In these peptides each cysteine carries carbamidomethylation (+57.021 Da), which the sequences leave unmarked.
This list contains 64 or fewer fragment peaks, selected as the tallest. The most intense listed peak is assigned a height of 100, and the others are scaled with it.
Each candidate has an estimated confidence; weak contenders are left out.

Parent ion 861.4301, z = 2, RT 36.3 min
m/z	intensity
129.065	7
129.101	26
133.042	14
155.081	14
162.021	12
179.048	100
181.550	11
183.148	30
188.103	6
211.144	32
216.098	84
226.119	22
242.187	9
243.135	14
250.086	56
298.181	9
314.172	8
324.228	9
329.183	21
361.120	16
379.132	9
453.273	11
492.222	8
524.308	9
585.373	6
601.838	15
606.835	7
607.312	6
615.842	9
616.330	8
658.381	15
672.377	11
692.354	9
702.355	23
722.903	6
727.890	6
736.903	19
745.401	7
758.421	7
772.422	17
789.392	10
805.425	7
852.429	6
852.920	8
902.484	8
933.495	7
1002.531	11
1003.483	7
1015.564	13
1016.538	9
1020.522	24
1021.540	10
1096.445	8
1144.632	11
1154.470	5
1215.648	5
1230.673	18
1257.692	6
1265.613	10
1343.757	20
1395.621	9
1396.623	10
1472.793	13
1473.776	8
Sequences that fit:
1. TNLKKCSTSPLLEAC (99%)
Chemical formula: C71H124N20O25S2; Monoisotopic mass: 1720.8488 Da; Share of listed intensity explained: 64%; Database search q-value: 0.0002; Source protein: Lactotransferrin (LTF, P02788); Position in protein: 691-705; Taxon: Homo sapiens; Neutral mass: 1720.846 Da
Fragment ions: y1 (179.048); y2 (250.086); y3 (379.132); y4 (492.222); y6 (702.355); y7 (789.392); y11 (1265.613); b2 (216.098); b3 (329.183); b5 (585.373); b6 (745.401); b8 (933.495); b9 (1020.522); b11 (1230.673); b11(2+) (615.842); b12 (1343.757); b12(2+) (672.377); b13 (1472.793); b13(2+) (736.903); b14(2+) (772.422); y3-18 (361.120); b9-18 (1002.531); b9-17 (1003.483); b11-18(2+) (606.835); b11-17(2+) (607.312); b13-18(2+) (727.890); a2 (188.103); parent-18(2+) (852.429); parent-17(2+) (852.920); int. LK (242.187); int. LE (243.135); int. SPL (298.181); int. LEA (314.172); int. PLL (324.228); int. PLLE (453.273)

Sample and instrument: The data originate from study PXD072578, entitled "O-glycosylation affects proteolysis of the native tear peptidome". Sample source (organism): Homo sapiens. Sample details: material: tear fluid; extract: endogenous peptides (10 kDa filtrate). The peptides were measured without protease digestion. Which instrument and fragmentation? Orbitrap Eclipse and HCD.